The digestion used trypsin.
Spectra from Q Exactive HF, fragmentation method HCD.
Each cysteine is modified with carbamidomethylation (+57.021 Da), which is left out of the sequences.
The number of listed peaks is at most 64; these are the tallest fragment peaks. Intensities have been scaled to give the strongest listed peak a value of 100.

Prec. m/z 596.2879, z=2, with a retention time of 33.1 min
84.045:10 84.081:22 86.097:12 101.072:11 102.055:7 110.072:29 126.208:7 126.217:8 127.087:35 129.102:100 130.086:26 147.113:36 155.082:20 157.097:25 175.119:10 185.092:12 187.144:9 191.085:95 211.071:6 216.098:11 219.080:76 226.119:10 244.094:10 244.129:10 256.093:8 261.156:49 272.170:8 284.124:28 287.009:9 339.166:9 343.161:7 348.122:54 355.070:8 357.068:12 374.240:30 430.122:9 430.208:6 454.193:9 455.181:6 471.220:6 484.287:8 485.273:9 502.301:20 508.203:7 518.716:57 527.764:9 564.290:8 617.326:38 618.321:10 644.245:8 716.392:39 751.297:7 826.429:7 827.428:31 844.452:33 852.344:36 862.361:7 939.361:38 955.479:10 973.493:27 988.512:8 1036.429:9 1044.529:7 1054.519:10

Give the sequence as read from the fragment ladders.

The 2+ precursor at m/z 596.2879 corresponds to a neutral mass of 1190.561 Da.

y ladder (C-terminus first), start = water + proton (19.018):
y1 147.113: +128.095 = K
y2 261.156: +114.043 = N
y3 374.240: +113.084 = L/I
y4 502.301: +128.061 = Q
y5 617.326: +115.025 = D
y6 716.392: +99.066 = V
y7 844.452: +128.060 = Q
y8 973.493: +129.041 = E
y9 1044.529: +71.036 = A
The whole peptide (MH+) lies 147.04 above the last y ion, matching M(+15.99)

b ions, from the N-terminus, starting at a proton (1.007):
b2 219.080: +218.073 = a gap that fits A + M(+15.99), or M + S (order open)
b3 348.122: +129.042 = E

The spectrum matches M(+15.99)AEQVDQLNK, whose calculated mass is 1190.560 Da. The mass differences alone cannot distinguish L from I.

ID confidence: 0.99
What each peak is: 147.113 -> y1; 261.156 -> y2; 374.240 -> y3; 502.301 -> y4; 617.326 -> y5; 716.392 -> y6; 844.452 -> y7; 973.493 -> y8; 1044.529 -> y9; 219.080 -> b2; 348.122 -> b3; 129.102 -> y1-H2O; 130.086 -> y1-NH3; 244.129 -> y2-NH3; 484.287 -> y4-H2O; 485.273 -> y4-NH3; 827.428 -> y7-NH3; 955.479 -> y8-H2O; 155.082 -> b2-CH4SO; 284.124 -> b3-CH4SO; 191.085 -> a2; 564.290 -> prec-CH4SO++; 216.098 -> internal DQ-CO; 244.094 -> internal DQ; 343.161 -> internal QVD; 471.220 -> internal QVDQ; 84.045 -> immonium E-H2O; 84.081 -> immonium K-NH3; 86.097 -> immonium L/I; 101.072 -> immonium Q; 102.055 -> immonium E